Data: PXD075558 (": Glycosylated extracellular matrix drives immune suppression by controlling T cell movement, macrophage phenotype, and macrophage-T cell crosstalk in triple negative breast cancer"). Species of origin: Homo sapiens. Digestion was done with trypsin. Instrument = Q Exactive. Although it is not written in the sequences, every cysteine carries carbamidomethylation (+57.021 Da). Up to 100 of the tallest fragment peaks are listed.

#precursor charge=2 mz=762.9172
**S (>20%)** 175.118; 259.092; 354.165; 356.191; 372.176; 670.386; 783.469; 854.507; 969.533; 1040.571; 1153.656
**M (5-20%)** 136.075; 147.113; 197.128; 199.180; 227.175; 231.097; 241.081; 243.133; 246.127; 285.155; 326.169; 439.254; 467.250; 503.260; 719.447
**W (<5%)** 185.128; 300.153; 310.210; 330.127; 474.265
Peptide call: EELIADALPVLADR
Certainty: 99%
Molecular formula: C67H113N17O23
Calculated mass: 1523.8195 Da
Precursor error: +0.2 ppm
Matched intensity: 83%
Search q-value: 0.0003
Protein match: Plakophilin-1 (PKP1, Q13835)
Residues: 365-378
Precursor neutral mass: 1523.820 Da
Order taken from the database: P9-V10, L11-D13
Annotated peaks:
- 175.118: y1
- 474.265: y4
- 670.386: y6
- 783.469: y7
- 854.507: y8
- 969.533: y9
- 1040.571: y10
- 1153.656: y11
- 259.092: b2
- 372.176: b3
- 241.081: b2-H2O
- 354.165: b3-H2O
- 467.250: b4-H2O
- 231.097: a2
- 185.128: internal IA
- 197.128: internal PV
- 199.180: internal LI-CO
- 227.175: internal LI
- 243.133: internal EL
- 300.153: internal IAD
- 310.210: internal LPV